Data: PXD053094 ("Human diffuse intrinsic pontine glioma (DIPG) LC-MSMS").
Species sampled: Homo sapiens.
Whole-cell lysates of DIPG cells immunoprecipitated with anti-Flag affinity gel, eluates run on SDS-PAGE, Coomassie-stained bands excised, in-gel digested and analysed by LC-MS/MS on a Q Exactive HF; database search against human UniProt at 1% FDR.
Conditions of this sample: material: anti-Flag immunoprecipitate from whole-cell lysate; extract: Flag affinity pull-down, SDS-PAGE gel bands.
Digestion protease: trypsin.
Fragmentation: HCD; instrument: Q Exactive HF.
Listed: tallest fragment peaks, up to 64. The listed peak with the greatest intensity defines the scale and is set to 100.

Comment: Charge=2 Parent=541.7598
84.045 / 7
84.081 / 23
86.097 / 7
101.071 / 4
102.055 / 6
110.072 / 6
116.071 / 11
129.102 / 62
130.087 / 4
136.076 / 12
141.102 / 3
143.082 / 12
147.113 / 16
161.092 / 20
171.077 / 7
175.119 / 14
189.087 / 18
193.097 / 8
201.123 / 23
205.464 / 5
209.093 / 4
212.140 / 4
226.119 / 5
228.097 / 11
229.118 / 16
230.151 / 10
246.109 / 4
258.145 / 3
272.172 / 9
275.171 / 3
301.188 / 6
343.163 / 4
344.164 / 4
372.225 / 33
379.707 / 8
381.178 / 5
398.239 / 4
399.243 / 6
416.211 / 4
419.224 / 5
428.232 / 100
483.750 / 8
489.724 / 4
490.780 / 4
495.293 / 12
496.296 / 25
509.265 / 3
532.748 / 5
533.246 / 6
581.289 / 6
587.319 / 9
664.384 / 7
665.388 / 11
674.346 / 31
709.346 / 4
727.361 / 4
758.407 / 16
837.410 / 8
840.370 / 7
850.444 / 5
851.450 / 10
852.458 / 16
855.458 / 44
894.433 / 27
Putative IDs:
  STGYSSQPGAK (99%)
Molecular formula: C45H71N13O18; Matched intensity: 43%; Backbone bonds with an ion: 7 of 10; Source protein: WASH complex subunit 5 (WASHC5, Q12768); Location: 192-202; Order not shown by the fragments: S1-T2, S6-Q7, G9-A10
Peak identities: 129.102 -> y(1)-H2O, 372.225 -> y(4), 674.346 -> y(7), 894.433 -> y(9), 84.081 -> immonium K-NH3, 201.123 -> y(2)-NH3, 161.092 -> a(2), 189.087 -> b(2), 147.113 -> y(1), 136.076 -> immonium Y, 228.097 -> b(3)-H2O, 587.319 -> y(6), 837.410 -> y(8), 171.077 -> b(2)-H2O, 84.045 -> immonium Q-NH3, 533.246 -> precursor-NH3 2+, 226.119 -> PGA internal, 130.087 -> y(1)-NH3, 246.109 -> b(3), 101.071 -> immonium Q, 275.171 -> y(3), 258.145 -> y(3)-NH3